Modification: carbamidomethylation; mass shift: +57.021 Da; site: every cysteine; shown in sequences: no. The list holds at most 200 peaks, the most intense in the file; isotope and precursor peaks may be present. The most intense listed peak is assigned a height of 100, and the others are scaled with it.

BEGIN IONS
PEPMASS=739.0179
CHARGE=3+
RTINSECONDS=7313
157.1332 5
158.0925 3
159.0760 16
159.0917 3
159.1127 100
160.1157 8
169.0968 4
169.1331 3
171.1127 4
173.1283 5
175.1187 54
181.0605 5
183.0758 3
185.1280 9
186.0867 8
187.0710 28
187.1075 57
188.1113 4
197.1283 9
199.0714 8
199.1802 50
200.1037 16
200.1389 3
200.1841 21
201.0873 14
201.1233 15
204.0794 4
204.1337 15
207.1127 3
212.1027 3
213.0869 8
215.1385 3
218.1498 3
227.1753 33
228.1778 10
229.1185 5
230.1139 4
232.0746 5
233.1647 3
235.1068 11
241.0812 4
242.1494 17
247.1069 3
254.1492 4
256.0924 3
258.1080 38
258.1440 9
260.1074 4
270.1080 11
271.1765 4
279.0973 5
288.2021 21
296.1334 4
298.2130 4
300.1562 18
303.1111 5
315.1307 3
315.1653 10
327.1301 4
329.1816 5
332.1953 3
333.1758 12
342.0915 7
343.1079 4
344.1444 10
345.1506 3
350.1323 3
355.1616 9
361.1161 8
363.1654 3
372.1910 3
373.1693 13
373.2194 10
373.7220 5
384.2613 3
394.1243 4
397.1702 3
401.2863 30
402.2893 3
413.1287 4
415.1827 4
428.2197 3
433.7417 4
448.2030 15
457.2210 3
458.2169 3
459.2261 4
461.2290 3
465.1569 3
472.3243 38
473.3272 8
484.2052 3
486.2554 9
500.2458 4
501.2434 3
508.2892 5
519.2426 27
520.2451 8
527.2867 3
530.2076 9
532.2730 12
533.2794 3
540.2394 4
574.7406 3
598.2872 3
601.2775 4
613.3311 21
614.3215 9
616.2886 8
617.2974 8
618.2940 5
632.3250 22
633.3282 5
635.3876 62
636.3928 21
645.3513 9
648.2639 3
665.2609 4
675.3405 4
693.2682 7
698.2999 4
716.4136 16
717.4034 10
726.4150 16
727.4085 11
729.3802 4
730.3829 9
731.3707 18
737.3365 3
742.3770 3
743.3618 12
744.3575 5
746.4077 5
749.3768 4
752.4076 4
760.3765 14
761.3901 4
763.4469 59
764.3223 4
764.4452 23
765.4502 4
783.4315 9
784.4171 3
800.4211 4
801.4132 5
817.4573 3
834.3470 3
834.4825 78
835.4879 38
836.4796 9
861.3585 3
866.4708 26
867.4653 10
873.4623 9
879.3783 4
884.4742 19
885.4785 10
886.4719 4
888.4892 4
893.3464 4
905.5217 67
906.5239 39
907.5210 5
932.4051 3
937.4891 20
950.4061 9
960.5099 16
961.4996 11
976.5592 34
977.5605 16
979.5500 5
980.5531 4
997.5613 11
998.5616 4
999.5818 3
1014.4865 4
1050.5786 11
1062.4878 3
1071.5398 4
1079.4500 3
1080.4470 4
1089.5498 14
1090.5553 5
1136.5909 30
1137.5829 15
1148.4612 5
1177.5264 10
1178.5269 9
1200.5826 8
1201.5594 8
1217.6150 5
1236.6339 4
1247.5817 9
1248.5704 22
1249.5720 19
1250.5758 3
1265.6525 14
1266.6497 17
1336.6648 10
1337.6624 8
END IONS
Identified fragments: {"159.1127": "a2", "834.4825": "y7", "905.5217": "y8", "635.3876": "y5", "763.4469": "y6", "187.1075": "b2", "175.1187": "y1", "199.1802": "int LI-CO", "906.5239": "y8 13C", "472.3243": "y4", "835.4879": "y7 13C", "976.5592": "y9", "227.1753": "int LI", "401.2863": "y3", "1136.5909": "y10", "187.0710": "int AD", "764.4452": "y6 13C", "636.3928": "y5 13C", "288.2021": "y2", "300.1562": "int ADL", "977.5605": "y9 13C", "159.0760": "int AD-CO", "200.1037": "int AQ", "201.1233": "int DL-CO", "201.0873": "int AE", "373.1693": "b4", "235.1068": "int YA", "1336.6648": "y12", "228.1778": "int LI 13C", "344.1444": "int DLD", "950.4061": "b9", "355.1616": "b4-H2O", "185.1280": "int AL", "258.1440": "b3", "486.2554": "b5", "160.1157": "a2 13C", "473.3272": "y4 13C", "1337.6624": "y12 13C", "361.1161": "int AEC", "303.1111": "int CAA", "229.1185": "int DL", "907.5210": "y8 13C2", "157.1332": "int AL-CO", "279.0973": "int DY", "232.0746": "int CA", "1080.4470": "b10 13C", "879.3783": "b8", "698.2999": "b7-H2O", "171.1127": "int VA", "271.1765": "y2-NH3", "169.0968": "b2-H2O", "394.1243": "int DDY", "204.0794": "int CA-CO", "188.1113": "b2 13C", "601.2775": "b6", "888.4892": "y8-NH3", "298.2130": "int ALI", "415.1827": "int ADLD", "765.4502": "y6 13C2", "343.1079": "int AEC-H2O", "932.4051": "b9-H2O", "1079.4500": "b10", "861.3585": "b8-H2O", "363.1654": "int AQY", "158.0925": "y1-NH3", "350.1323": "int DYA", "817.4573": "y7-NH3", "207.1127": "int YA-CO", "345.1506": "int DLD 13C", "384.2613": "y3-NH3", "402.2893": "y3 13C", "183.0758": "int AE-H2O"}
Peptide call: SVADLDDYAECAAAQYALIR - high
Mods: only the fixed ones
Molecular formula: C95H147N25O34S
Calculated monoisotopic mass: 2214.0263 Da
Precursor error: +2.5 ppm
Intensity explained: 55%
Organism: Ruegeria pomeroyi
Precursor neutral mass: 2214.032 Da
Order not shown by the fragments: S1-V2, D7-Y8
Likely interfering peptide: KANADLIGTIQESLQIADEGK (3+, m/z 738.72): b2 200.1389, y2 204.1337, y3 333.1758, y4 448.2030, b5 500.2458, y5 519.2426, b6 613.3311, y6 632.3250, b7 726.4150, b8 783.4315, y8 873.4623, b10 997.5613

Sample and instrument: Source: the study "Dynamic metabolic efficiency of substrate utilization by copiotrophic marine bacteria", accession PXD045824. Species listed for the study: Alteromonas macleodii and Ruegeria pomeroyi DSS-3. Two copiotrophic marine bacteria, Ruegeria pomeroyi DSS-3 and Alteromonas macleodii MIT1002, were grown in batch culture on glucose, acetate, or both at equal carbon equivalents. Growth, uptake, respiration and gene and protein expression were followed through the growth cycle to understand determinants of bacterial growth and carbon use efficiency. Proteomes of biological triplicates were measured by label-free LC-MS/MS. Experimental condition: strain: DSS-3; material: cells; medium: acetate. The protease used was trypsin. The measurements were made on Orbitrap Fusion.